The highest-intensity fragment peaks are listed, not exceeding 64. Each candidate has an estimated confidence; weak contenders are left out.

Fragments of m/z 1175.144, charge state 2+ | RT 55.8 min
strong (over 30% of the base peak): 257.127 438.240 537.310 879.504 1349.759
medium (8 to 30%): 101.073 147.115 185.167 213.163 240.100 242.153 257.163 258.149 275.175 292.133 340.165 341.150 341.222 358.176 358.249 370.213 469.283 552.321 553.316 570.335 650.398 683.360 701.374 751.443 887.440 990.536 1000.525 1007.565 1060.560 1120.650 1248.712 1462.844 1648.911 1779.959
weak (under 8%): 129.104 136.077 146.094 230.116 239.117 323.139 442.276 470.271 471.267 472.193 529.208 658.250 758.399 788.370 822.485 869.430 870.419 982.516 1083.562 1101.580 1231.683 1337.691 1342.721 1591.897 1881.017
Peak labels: 147.12 [y1 +K], 275.18 [y2 +Q], 438.24 [y3 +Y], 537.31 [y4 +V], 650.40 [y5 +L], 751.44 [y6 +T], 822.49 [y7 +A], 879.50 [y8 +G], 1007.57 [y9 +Q], 1120.65 [y10 +L], 1248.71 [y11 +Q], 1349.76 [y12 +T], 1462.84 [y13 +L], 1591.90 [y14 +E], 1648.91 [y15 +G], 1779.96 [y16 +M], 1881.02 [y17 +T], 213.16 [b2 +VI], 341.22 [b3 +Q], 469.28 [b4 +Q], 570.34 [b5 +T], 701.37 [b6 +M], 758.40 [b7 +G], 887.44 [b8 +E], 1000.53 [b9 +L], 1101.58 [b10 +T], 1342.72 [b12 +QL], 129.10 [y1-H2O], 257.16 [y2-H2O], 258.15 [y2-NH3], 990.54 [y9-NH3], 1231.68 [y11-NH3], 1060.56 [y19-NH3²⁺], 552.32 [b5-H2O], 683.36 [b6-H2O], 869.43 [b8-H2O], 870.42 [b8-NH3], 982.52 [b9-H2O], 1083.56 [b10-H2O], 185.17 [a2], 230.12 [int QT], 242.15 [int IQ], 257.13 [int QQ], 292.13 [int YQ], 340.17 [int QQT-H2O], 358.18 [int QQT], 370.21 [int IQQ], 101.07 [Q immonium], 136.08 [Y immonium]
Plausible peptides: {"VIQQTMGELTQLQGATLVYQK": "99%"}
Modifications: none | Explained intensity: 90% | Cleavages seen: 19 of 20 | Order not shown by the fragments: V1-I2

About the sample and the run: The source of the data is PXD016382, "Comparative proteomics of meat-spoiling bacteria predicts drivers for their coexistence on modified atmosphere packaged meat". Sample conditions: material: bacterial cells; medium: meat simulation medium; time: exponential growth phase. Proteolytic enzyme: trypsin. Recorded with HCD fragmentation (instrument: Q Exactive HF-X).